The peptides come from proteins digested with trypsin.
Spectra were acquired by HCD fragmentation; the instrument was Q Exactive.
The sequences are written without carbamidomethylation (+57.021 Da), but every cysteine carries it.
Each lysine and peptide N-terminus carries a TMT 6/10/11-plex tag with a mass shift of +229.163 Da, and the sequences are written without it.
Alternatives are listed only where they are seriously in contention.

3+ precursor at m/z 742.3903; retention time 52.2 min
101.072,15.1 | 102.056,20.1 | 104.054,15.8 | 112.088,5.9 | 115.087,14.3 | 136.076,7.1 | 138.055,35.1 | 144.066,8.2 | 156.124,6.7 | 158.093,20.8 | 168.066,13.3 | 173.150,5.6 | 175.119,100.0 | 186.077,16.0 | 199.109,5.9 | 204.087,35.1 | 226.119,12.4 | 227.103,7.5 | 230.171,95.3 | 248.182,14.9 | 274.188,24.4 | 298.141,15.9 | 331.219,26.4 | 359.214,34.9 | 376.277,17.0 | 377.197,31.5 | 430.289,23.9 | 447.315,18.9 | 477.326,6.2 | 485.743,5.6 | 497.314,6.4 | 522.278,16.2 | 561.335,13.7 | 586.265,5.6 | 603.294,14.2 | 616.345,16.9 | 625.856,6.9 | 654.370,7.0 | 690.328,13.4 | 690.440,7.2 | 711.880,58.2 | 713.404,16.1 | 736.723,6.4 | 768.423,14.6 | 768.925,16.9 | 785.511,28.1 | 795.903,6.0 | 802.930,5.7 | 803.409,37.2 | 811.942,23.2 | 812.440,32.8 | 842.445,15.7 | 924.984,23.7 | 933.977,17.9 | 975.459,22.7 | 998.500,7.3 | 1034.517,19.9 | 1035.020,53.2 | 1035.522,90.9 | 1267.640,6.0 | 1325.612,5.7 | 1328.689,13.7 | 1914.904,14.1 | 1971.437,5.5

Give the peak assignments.
102.056 E immonium | 104.054 M immonium | 112.088 R-NH3 immonium | 136.076 Y immonium | 158.093 y1-NH3 | 175.119 y1 | 199.109 internal PE-CO | 227.103 internal PE | 230.171 intact tag | 298.141 internal PEA | 331.219 a1 | 359.214 b1 | 377.197 y3 | 522.278 b2 | 561.335 b5++ | 586.265 y5-NH3 | 603.294 y5 | 625.856 b6++ | 654.370 b7++ | 690.328 y6 | 711.880 b8++ | 736.723 prec-NH3+++ | 768.423 b9++ | 768.925 b9++ isotope | 795.903 y12++ | 802.930 b10-H2O++ | 803.409 y7 | 811.942 b10++ | 812.440 b10++ isotope | 924.984 b12++ | 933.977 y14++ | 975.459 y9

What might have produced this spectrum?
1. EYLKEEGDLSPEAMR, 99%

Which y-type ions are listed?
y1, y3, y5, y6, y7, y9, y12 and y14.